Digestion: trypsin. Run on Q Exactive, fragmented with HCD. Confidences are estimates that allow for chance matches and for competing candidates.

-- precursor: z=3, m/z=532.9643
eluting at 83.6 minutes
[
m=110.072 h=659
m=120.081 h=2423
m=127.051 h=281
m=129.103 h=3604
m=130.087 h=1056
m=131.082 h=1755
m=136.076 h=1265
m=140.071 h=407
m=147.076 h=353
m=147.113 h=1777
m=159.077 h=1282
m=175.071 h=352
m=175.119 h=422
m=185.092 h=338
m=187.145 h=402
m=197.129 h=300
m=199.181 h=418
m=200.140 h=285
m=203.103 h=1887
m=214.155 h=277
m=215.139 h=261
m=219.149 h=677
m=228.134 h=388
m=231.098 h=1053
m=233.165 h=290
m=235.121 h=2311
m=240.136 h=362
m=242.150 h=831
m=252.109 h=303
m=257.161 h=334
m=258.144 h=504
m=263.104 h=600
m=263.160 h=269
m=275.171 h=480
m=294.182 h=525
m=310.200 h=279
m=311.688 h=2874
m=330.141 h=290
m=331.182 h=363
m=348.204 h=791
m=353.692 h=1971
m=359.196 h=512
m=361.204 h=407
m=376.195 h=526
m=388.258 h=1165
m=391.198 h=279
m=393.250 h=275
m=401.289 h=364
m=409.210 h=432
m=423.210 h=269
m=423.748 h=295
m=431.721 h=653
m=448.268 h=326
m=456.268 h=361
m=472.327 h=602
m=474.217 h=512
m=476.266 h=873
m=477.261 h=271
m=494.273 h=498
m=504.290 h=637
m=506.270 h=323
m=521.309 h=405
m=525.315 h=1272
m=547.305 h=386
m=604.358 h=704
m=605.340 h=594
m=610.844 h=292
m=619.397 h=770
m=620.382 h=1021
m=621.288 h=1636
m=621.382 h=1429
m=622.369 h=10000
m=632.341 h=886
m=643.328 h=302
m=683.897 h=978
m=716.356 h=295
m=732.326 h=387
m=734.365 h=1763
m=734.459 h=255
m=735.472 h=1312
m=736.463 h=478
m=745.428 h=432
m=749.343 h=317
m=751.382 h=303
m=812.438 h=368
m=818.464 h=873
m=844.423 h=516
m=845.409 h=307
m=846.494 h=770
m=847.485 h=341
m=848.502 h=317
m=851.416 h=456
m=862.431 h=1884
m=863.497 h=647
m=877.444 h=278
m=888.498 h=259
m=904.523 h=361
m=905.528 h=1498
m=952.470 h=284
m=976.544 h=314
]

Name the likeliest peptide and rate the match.
* TEKDFIQIPHLQK (99%)

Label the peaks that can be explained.
H immonium at 110.072; F immonium at 120.081; y1-H2O at 129.103; y1-NH3 at 130.087; y1 at 147.113; a2 at 203.103; internal IQ-CO at 214.155; b2 at 231.098; internal PH at 235.121; internal IQ at 242.150; y2-H2O at 257.161; y2-NH3 at 258.144; internal DF at 263.104; y4 2+ at 263.160; y2 at 275.171; y5 2+ at 311.688; internal IPH at 348.204; b3 at 359.196; y3 at 388.258; internal KDF at 391.198; b7-NH3 2+ at 423.210; y7-NH3 2+ at 423.748; b7 2+ at 431.721; y11 3+ at 456.268; b4 at 474.217; y4 at 525.315; y5-NH3 at 605.340; y10-H2O 2+ at 610.844; b5 at 621.288; y5 at 622.369; y11 2+ at 683.897; b6-H2O at 716.356; b6 at 734.365; b7-H2O at 844.423; b7-NH3 at 845.409; y7-NH3 at 846.494; b7 at 862.431